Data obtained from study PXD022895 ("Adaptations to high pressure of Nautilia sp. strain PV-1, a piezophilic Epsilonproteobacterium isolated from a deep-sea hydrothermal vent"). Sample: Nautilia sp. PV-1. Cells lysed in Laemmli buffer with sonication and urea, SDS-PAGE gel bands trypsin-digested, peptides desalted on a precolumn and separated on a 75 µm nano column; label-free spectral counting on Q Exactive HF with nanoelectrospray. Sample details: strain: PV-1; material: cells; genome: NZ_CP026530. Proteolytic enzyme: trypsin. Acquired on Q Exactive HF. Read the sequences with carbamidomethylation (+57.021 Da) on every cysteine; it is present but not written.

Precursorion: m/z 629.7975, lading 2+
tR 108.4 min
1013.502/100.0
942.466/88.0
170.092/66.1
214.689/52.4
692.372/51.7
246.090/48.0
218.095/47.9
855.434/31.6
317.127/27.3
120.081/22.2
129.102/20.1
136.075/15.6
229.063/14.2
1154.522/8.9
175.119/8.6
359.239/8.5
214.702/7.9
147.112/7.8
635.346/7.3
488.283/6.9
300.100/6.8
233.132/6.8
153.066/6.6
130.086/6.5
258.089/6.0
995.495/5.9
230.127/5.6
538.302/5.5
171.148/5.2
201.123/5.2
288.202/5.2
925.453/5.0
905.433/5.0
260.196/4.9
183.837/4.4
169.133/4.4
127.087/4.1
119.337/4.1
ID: NMASYGFEALR
Chance of being right: 0.99
Chemical formula: C55H83N15O17S | Precursor mass error: -0.6 ppm | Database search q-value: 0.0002 | From protein: Histidinol-phosphate aminotransferase (hisC, B9LA41) | Location: 326-336 | Precursor neutral mass: 1257.580 Da
Assignments: 120.081 (immonium F), 136.075 (immonium Y), 175.119 (y1), 218.095 (a2), 229.063 (b2-NH3), 246.090 (b2), 288.202 (y2), 300.100 (b3-NH3), 317.127 (b3), 359.239 (y3), 488.283 (y4), 635.346 (y5), 692.372 (y6), 855.434 (y7), 942.466 (y8), 995.495 (y9-H2O), 1013.502 (y9)